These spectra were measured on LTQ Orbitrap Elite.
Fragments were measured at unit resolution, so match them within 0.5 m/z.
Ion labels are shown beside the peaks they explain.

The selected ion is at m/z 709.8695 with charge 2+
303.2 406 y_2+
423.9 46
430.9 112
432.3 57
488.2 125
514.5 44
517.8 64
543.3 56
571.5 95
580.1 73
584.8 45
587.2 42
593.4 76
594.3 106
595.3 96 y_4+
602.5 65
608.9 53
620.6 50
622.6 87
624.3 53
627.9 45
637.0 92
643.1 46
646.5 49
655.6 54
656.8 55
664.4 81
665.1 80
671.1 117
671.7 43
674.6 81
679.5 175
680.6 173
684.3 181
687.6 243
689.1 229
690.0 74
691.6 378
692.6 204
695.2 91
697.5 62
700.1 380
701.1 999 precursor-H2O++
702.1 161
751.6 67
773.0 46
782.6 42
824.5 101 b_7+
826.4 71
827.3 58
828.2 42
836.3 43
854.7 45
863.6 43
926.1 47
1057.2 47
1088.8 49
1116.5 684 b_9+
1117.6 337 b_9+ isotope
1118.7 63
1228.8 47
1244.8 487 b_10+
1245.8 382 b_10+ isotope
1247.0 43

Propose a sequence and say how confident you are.
1. VVTC[Carbamidomethyl]AHRYEKR	95%

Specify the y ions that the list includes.
y2 and y4.